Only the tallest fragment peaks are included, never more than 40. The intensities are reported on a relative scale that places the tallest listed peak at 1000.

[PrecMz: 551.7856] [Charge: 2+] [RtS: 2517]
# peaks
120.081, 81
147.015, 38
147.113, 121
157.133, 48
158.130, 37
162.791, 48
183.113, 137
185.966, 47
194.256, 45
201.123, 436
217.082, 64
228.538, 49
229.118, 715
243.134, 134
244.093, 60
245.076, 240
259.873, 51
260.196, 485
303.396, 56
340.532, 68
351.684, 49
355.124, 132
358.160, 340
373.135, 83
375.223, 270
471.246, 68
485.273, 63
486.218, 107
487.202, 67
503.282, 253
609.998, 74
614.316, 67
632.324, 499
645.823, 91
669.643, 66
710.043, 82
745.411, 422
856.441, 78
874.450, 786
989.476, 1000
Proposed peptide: IDELEQDLK
Assignment confidence: 99%
Not ruled out: none in contention
Precursor error: +1.2 ppm
Backbone bonds with an ion: 8 of 8
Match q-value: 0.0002
Protein match: OmpA-like domain-containing protein (THSYN_00905, A0A2K8U286)
Precursor neutral mass: 1101.557 Da
Peak identities: 147.11 y1; 201.12 a2; 217.08 internal DE-CO; 229.12 b2; 243.13 internal EL; 244.09 internal QD; 245.08 internal DE; 260.20 y2; 355.12 internal EQD-H2O; 358.16 b3; 373.14 internal EQD; 375.22 y3; 471.25 b4; 485.27 y4-H2O; 486.22 internal LEQD; 487.20 internal DELE; 503.28 y4; 614.32 y5-H2O; 632.32 y5; 745.41 y6; 856.44 y7-H2O; 874.45 y7; 989.48 y8

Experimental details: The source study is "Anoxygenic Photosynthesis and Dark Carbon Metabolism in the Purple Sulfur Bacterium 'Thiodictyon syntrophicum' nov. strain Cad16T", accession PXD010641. Organism: Candidatus Thiodictyon syntrophicum str. Cad16. The sample: strain: Cad16T; genome: GCA_002813775.1; material: cells from in situ dialysis bag culture; medium: autotrophic Pfennig's medium II; setting: Lake Cadagno chemocline, in situ. Enzyme: trypsin. Fragmentation by HCD; spectra measured on Q Exactive.